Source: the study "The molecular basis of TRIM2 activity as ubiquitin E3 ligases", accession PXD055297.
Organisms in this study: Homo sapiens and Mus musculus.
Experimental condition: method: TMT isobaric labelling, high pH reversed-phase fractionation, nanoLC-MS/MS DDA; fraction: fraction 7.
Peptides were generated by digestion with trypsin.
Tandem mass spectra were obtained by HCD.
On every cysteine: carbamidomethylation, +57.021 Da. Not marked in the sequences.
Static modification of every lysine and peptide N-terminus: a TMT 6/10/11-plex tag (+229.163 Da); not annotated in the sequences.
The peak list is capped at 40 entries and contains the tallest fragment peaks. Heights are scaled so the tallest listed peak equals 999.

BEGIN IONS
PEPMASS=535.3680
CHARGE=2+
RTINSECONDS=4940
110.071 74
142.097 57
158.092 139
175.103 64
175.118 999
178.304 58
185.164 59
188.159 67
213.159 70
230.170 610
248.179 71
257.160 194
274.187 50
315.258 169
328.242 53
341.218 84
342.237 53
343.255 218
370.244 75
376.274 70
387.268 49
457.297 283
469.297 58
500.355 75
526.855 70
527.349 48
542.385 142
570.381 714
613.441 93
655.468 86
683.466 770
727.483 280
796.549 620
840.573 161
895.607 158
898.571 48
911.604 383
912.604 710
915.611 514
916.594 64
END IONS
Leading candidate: LNLILVR (98%)
Calculated mass: 1068.7222 Da; Precursor mass error: -0.7 ppm; Intensity explained: 70%; Bonds covered: 6 of 6; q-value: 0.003; From protein: Protein ABHD13 (Abhd13, Q80UX8); Taxon: Mus musculus; Measured neutral mass: 1068.721 Da; Order not fixed by the main ion series: none
Interpreted peaks: 158.092 is y1-NH3+ | 175.118 is y1+ | 185.164 is internal LV-CO | 213.159 is internal LV | 230.170 is cleaved tag | 257.160 is y2-NH3+ | 274.187 is y2+ | 315.258 is a1+ | 341.218 is internal NLI | 343.255 is b1+ | 370.244 is y3-NH3+ | 387.268 is y3+ | 457.297 is b2+ | 500.355 is y4+ | 526.855 is prec-NH3++ | 542.385 is a3+ | 570.381 is b3+ | 613.441 is y5+ | 655.468 is a4+ | 683.466 is b4+ | 727.483 is y6+ | 796.549 is b5+ | 895.607 is b6+